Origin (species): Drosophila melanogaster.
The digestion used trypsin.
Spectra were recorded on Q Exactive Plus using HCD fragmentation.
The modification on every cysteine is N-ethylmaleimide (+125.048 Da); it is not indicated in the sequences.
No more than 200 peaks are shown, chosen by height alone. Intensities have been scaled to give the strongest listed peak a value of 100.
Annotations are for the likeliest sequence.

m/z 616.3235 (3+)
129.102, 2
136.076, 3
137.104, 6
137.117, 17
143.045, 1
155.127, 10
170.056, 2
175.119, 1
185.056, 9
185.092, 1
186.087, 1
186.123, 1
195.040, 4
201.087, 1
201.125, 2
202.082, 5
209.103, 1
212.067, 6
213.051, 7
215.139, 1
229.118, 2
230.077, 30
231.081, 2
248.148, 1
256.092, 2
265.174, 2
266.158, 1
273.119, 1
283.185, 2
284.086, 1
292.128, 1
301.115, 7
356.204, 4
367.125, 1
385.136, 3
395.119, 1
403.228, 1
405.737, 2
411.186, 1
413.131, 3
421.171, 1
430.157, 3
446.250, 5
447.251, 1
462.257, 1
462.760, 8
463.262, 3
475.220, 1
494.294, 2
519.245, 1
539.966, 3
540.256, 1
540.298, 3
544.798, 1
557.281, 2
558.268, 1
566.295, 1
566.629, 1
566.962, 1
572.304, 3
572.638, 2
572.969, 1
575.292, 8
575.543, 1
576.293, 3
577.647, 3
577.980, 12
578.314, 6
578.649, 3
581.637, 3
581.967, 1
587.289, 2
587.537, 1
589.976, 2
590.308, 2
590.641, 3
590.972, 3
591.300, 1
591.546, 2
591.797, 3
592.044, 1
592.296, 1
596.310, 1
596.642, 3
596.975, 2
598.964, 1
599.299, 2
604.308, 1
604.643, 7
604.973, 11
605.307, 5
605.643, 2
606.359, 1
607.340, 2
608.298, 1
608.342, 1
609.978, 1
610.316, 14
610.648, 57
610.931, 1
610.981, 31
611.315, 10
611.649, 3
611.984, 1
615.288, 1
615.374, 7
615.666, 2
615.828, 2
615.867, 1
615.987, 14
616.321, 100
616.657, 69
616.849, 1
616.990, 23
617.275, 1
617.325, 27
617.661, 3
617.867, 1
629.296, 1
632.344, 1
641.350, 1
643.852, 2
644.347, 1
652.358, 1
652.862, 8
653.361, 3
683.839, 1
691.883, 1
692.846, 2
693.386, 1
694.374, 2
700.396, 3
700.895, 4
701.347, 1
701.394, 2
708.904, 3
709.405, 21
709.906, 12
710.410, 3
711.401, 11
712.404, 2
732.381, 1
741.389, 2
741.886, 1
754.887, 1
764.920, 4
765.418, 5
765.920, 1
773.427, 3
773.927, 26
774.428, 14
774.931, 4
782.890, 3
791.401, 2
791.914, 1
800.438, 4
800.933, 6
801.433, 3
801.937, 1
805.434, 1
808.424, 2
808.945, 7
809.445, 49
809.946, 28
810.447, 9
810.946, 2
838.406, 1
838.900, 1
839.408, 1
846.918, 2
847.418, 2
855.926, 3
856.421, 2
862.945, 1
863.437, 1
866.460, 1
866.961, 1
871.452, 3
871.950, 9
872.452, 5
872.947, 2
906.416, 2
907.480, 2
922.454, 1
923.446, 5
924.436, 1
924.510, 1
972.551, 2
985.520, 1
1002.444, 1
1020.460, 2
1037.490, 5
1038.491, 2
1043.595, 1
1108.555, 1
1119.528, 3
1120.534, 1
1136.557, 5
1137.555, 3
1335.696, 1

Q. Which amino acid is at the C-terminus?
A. Lysine, i.e. K.

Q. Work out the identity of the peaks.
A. imm. Y (136.08); y(1)-H2O (137.12); y(1) (155.13); internal-NA (186.09); internal-AE (201.09); a(2) (202.08); b(2)-H2O (212.07); b(2)-NH3 (213.05); b(2) (230.08); b(2) 13C (231.08); y(2)-H2O (265.17); y(2)-NH3 (266.16); a(3) (273.12); y(2) (283.19); b(3)-NH3 (284.09); internal-YQ (292.13); b(3) (301.12); y(5)++ (356.20); y(6)++ (405.74); b(4)-NH3 (413.13); internal-EYQ (421.17); b(4) (430.16); y(3) (446.25); y(3) 13C (447.25); y(7)++ (462.76); y(7)++ 13C (463.26); internal-IR(+10)VD (494.29); b(9)++ (519.25); y(13)+++ (539.97); y(13)+++ 13C (540.30); y(4)-H2O (557.28); y(4)-NH3 (558.27); y(4) (575.29); y(4) 13C (576.29); y(14)+++ (577.98); y(14)+++ 13C (578.31); y(14)+++ 13C2 (578.65); prec-H2O+++ (610.32); prec-NH3+++ (610.65); prec-NH3+++ 13C (610.98); prec-NH3+++ 13C2 (611.32); prec-NH3+++ 13C3 (611.65); prec+++ (616.32); prec+++ 13C (616.66); prec+++ 13C2 (616.99); prec+++ 13C3 (617.33); y(10)-H2O++ (643.85); y(10)++ (652.86); y(10)++ 13C (653.36); b(12)-NH3++ (692.85); y(5)-H2O (693.39); y(5)-NH3 (694.37); y(11)-H2O++ (700.40); y(11)-NH3++ (700.90); y(11)-NH3++ 13C (701.39); y(11)++ (709.41); y(11)++ 13C (709.91); y(11)++ 13C2 (710.41); y(5) (711.40); y(5) 13C (712.40); y(12)-H2O++ (764.92); y(12)-NH3++ (765.42); y(12)-NH3++ 13C (765.92); y(12)++ (773.93); y(12)++ 13C (774.43); y(12)++ 13C2 (774.93); b(13)++ (782.89); y(13)-H2O++ (800.44); y(13)-NH3++ (800.93); y(13)-NH3++ 13C (801.43); y(13)-NH3++ 13C2 (801.94); b(7) (808.42); y(13)++ (809.45); y(13)++ 13C (809.95); y(13)++ 13C2 (810.45); y(13)++ 13C3 (810.95); b(14)-NH3++ (838.41); b(14)++ (846.92); b(14)++ 13C (847.42); y(14)++ (866.46); y(14)++ 13C (866.96); b(8)-NH3 (906.42); y(7)-NH3 (907.48); b(8) (923.45); y(7) (924.51); b(9)-NH3 (1020.46); b(9) (1037.49); b(9) 13C (1038.49); a(10) (1108.56); b(10)-NH3 (1119.53); b(10)-NH3 13C (1120.53); b(10) (1136.56); b(10) 13C (1137.56)

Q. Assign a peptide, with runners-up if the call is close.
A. DNAEIR(+10)VDNVK(+8)EYQK(+8) [confident]